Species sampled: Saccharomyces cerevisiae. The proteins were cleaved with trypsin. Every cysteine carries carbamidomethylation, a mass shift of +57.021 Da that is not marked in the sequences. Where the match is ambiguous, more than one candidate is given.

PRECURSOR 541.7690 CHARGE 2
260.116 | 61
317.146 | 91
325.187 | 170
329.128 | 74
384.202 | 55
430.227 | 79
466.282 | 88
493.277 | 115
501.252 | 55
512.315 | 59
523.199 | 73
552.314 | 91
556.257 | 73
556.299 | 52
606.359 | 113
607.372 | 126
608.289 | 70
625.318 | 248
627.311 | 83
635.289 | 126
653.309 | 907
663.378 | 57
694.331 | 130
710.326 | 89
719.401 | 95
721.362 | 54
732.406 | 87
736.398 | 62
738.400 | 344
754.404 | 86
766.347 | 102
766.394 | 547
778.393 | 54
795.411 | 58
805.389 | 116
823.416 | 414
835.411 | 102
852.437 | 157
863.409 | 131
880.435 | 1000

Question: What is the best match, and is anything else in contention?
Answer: CPAPNLLGGPS
How sure: 99%
Alternative assignments: none

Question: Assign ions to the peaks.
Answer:
317.146	y4
430.227	y5
754.404	y8
329.128	b3
653.309	b6
766.394	b7
823.416	b8
880.435	b9
736.398	y8-H2O
523.199	b5-NH3
635.289	b6-H2O
863.409	b9-NH3
738.400	a7
852.437	a9
325.187	internal PNL
493.277	internal PAPNL
552.314	internal PNLLGG
606.359	internal PAPNLL

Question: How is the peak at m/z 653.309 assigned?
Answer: It is b6 at m/z 653.309: the first 6 residues (CPAPNL), charge 1+.

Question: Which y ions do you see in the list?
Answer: y4, y5 and y8.